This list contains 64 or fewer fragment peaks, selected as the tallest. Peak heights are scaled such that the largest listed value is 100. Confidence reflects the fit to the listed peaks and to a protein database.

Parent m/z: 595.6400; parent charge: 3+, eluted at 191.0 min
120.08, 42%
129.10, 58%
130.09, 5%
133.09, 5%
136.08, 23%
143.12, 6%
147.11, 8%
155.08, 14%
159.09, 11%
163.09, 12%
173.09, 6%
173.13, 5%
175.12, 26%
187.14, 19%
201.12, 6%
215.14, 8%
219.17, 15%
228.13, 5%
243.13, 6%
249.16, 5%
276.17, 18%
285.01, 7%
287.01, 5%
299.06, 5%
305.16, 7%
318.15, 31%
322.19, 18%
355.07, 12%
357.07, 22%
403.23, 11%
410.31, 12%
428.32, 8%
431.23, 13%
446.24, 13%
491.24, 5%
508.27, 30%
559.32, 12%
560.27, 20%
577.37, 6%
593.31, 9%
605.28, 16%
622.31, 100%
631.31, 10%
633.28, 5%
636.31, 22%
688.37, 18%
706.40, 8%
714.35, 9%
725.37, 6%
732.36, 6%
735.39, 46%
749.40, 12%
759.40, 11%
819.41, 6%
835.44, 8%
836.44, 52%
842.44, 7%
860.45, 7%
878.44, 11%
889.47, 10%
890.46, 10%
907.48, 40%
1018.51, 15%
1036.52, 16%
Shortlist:
1. (+43.01)-FKPGYLEATLNWFR [near certain]
Elemental formula: C86H121N21O21
Calculated mass: 1783.9046 Da
Precursor mass error: -3.6 ppm
Matched intensity: 64%
Bond coverage: 9 of 13
Taxon: Homo sapiens
Peak annotations:
y4	622.31
y6	836.44
y5	735.39
imm. F	120.08
y7	907.48
internal PGY	318.15
y3	508.27
y1	175.12
imm. Y	136.08
b5	636.31
internal TL-CO	187.14
y2	322.19
y4-NH3	605.28
y8	1036.52
y8-H2O	1018.51
internal PG	155.08
internal PGYL	431.23
internal KPGY	446.24
a1	163.09
b6	749.40
b7	878.44
imm. W	159.09
internal PGYLEA	631.31
y7-H2O	889.47
internal TL	215.14
y2-NH3	305.16
internal LE	243.13
y6-NH3	819.41
internal AT	173.09
internal LN	228.13
y3-NH3	491.24

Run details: The origin of the sample is Homo sapiens. Experimental condition: run type: fraction series; strain: HEK293; material: cells; dose: 250 µg peptide; fraction: 06. Enzyme used for proteolysis: trypsin. MS/MS fragmentation: HCD.